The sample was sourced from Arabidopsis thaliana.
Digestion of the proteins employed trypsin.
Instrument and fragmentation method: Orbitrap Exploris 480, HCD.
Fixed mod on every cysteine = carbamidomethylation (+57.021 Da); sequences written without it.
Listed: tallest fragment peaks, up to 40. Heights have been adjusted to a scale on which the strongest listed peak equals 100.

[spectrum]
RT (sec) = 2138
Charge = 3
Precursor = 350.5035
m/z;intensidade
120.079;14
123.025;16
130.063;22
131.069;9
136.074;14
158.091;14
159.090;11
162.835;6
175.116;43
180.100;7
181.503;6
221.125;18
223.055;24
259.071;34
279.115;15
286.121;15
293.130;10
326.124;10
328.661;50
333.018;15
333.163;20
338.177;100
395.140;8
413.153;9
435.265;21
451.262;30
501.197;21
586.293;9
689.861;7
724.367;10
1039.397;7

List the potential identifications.
GMHSWLYR
Certainty: near certain, 99%

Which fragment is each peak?
y2 338.177
y1 175.116
y3 451.262
y1-NH3 158.091
immonium Y 136.074
immonium W 159.090
b3 326.124
y5 724.367
b4 413.153
b4-H2O 395.140

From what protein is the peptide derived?
Probable mitochondrial-processing peptidase subunit alpha-1, mitochondrial (MPPalpha1, Q9ZU25), residues 349 to 356 (not unique: other genes encoding it, 2).